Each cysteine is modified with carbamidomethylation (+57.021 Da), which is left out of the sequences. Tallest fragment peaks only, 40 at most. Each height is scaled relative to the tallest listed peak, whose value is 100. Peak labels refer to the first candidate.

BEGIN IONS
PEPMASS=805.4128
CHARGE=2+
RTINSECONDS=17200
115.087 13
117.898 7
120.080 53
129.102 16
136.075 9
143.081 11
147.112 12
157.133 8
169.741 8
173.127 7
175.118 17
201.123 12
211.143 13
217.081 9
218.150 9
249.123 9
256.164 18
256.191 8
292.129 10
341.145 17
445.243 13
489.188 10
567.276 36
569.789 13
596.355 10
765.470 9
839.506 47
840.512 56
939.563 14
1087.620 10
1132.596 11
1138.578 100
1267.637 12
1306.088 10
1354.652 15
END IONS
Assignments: 147.112 = y1 +K | 218.150 = y2 +A | 567.276 = y5 +SDF | 1138.578 = y10 | 569.789 = y10++ | 1354.652 = y12 +SE | 143.081 = b2 +AA | 256.164 = b3 +L | 129.102 = y1-H2O | 201.123 = y2-NH3 | 115.087 = a2 | 217.081 = SE internal | 120.080 = imm(F)
ID: AALSEPDFLVSDFAK (0.99)
Elemental formula: C74H112N16O24 | Calculated monoisotopic mass: 1608.8035 Da | Error: +4.7 ppm | Neutral mass: 1608.811 Da

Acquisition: The sample analysed here came from Trichoplax sp. H2. Conditions of this sample: material: whole animals. Protease for the digest: trypsin. MS2 spectra: HCD, acquired on Q Exactive.